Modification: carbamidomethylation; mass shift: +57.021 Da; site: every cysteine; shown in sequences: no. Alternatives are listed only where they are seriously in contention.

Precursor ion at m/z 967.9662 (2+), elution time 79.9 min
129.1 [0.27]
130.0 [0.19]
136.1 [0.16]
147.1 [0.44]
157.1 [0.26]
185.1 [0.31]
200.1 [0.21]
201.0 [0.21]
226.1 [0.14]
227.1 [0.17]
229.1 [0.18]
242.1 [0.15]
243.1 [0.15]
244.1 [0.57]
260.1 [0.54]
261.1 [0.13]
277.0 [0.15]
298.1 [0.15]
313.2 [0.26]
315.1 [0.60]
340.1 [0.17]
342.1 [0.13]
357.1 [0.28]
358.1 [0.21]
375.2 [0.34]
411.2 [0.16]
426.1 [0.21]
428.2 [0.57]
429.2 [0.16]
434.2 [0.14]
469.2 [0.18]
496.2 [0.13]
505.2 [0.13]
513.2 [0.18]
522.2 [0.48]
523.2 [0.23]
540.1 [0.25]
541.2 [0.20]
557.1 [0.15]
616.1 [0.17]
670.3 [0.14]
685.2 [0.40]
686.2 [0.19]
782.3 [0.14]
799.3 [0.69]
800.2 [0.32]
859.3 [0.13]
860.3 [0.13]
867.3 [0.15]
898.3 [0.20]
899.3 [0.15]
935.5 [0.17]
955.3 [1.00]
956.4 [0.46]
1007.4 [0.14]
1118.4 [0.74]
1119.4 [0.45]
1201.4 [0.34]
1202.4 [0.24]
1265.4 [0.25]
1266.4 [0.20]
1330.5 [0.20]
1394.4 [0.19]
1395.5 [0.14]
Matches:
#1 IAQDLEM(ox)YGVNYFDIK | 0.99
PTMs: oxidation on M7
Error: +2.4 ppm
Cleavages seen: 13 of 15
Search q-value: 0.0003
Species: Exaiptasia diaphana
Precursor neutral mass: 1933.918 Da
Residues the ladder does not order: I1-A2, G9-V10
Labelled peaks:
129.1,y1-H2O+
136.1,immonium Y
147.1,y1+
157.1,a2+
185.1,b2+
242.1,y2-H2O+
243.1,y2-NH3+
260.1,y2+
313.2,b3+
357.1,y3-H2O+
375.2,y3+
411.2,b4-NH3+
428.2,b4+
429.2,b4+ iso1
505.2,y4-NH3+
513.2,a5+
522.2,y4+
670.3,b6+
685.2,y5+
686.2,y5+ iso1
782.3,y6-NH3+
799.3,y6+
800.2,y6+ iso1
955.3,y8+
956.4,y8+ iso1
1118.4,y9+
1119.4,y9+ iso1
1265.4,y10+
1266.4,y10+ iso1
1394.4,y11+
1395.5,y11+ iso1

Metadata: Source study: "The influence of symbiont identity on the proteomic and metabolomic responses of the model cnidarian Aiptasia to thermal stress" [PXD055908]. The sample is from Exaiptasia diaphana. The sample: material: host tissue fraction (symbionts removed). The digestion used trypsin. Fragmentation: HCD; instrument: Orbitrap Fusion Lumos. Expect fragment mass errors of up to 0.5 m/z.